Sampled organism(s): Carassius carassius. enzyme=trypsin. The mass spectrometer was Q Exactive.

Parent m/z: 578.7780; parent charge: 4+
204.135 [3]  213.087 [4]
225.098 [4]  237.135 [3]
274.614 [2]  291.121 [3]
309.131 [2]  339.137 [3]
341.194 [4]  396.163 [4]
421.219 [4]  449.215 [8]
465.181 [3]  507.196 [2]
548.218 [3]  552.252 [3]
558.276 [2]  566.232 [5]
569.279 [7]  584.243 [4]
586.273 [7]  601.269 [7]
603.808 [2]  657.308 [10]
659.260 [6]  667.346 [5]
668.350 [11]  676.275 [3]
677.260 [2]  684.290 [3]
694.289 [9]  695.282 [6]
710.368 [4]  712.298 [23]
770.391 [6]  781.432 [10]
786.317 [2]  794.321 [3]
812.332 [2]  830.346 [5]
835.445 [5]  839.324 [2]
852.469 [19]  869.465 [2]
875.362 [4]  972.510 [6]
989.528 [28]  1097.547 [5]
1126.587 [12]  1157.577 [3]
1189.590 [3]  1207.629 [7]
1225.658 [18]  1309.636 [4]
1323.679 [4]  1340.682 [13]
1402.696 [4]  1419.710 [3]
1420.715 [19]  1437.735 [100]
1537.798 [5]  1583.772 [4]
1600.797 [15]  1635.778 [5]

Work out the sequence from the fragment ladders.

Precursor m/z = 578.7780, charge = 4+, neutral mass = 2311.083 Da.

y ions in order from the C-terminus, measured from water plus a proton (19.018):
y2 204.135: +185.117 = a gap that could be G + K
y3 341.194: +137.059 = H
y5 569.279: +228.085 = a gap that could be M + P, or N + N
y6 668.350: +99.071 = V
y7 781.432: +113.082 = L/I
y8 852.469: +71.037 = A
y9 989.528: +137.059 = H
y10 1126.587: +137.059 = H
y11 1225.658: +99.071 = V
y12 1340.682: +115.024 = D
y13 1437.735: +97.053 = P
y14 1600.797: +163.062 = Y
Final y -> MH+: 711.29 = an unassigned stretch

In the b series, reading runs from the N-terminus and begins at a proton (1.007):
b? 309.131: +308.124 = an unassigned stretch
b? 396.163: +87.032 = S
b? 584.243: +188.080 = a gap that could be G + M, or S + T
b? 712.298: +128.055 = Q
b? 875.362: +163.064 = Y

What the steps support is [308.124 Da]S[188.080 Da]QYPDVHHALV[228.085 Da]H[185.117 Da]; they leave the rest open. Each L may be isoleucine.

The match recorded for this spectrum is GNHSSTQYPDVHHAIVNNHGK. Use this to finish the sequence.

- GNH: calculated 308.123, observed 308.124
- ST: calculated 188.080, observed 188.080
- NN: calculated 228.086, observed 228.085
- GK: calculated 185.116, observed 185.117
The peptide's calculated mass is 2311.084 Da.

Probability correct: 0.99
Matched peaks:
- y2, 204.135
- int PD, 213.087
- int HS, 225.098
- int VH, 237.135
- b3-18, 291.121
- b3, 309.131
- y3, 341.194
- b4, 396.163
- int PDVH, 449.215
- b5-18, 465.181
- y5-17, 552.252
- b6-18, 566.232
- y5, 569.279
- b6, 584.243
- int PDVHH, 586.273
- int PDVHHA, 657.308
- y6, 668.350
- b7-18, 694.289
- y13-18^2, 710.368
- b7, 712.298
- y7, 781.432
- y8-17, 835.445
- y8, 852.469
- b8, 875.362
- y9-17, 972.510
- y9, 989.528
- y10, 1126.587
- y11, 1225.658
- y12, 1340.682
- y13-17, 1420.715
- y13, 1437.735
- y14-17, 1583.772
- y14, 1600.797